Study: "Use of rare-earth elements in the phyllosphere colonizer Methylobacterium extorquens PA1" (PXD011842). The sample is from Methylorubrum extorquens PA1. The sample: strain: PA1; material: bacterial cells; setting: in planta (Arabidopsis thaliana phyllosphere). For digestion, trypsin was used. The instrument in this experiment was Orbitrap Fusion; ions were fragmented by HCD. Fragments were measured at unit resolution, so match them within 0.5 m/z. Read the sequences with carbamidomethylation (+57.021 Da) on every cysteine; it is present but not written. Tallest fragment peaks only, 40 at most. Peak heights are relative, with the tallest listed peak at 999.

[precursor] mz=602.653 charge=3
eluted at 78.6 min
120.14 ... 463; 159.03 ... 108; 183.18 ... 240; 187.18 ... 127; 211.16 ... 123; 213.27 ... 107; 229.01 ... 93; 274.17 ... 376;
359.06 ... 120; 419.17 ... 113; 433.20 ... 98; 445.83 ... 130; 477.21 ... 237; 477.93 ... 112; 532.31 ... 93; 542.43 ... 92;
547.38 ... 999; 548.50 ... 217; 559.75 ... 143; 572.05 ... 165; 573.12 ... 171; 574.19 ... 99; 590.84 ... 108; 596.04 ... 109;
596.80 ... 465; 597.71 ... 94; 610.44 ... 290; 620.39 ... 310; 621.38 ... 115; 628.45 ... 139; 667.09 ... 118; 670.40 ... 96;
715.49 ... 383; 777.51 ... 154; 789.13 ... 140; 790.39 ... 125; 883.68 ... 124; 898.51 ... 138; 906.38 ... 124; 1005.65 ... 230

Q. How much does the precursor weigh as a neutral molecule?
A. 1804.937 Da, where the mass equals 3 times (m/z − 1.00728).

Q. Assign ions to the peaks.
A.
547.38 y4
274.17 y4^2+
777.51 y6 +DD
445.83 y7^2+ +L
1005.65 y8 +D
559.75 y9^2+ +L
610.44 y10^2+ +T
667.09 y11^2+ +I
715.49 y12^2+ +P
789.13 y13^2+ +F
573.12 b10^2+
213.27 b2-NH3
596.80 parent-H2O^3+
120.14 immonium F
548.50 y4 13C

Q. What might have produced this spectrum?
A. QTFPITLDLDDPRFK
Match confidence: 0.99

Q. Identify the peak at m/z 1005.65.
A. The peak at m/z 1005.65 is y8: the last 8 residues (DLDDPRFK), charge 1+.

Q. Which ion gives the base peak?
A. Peak at m/z 547.38, assigned y4: the last 4 residues (PRFK), charge 1+.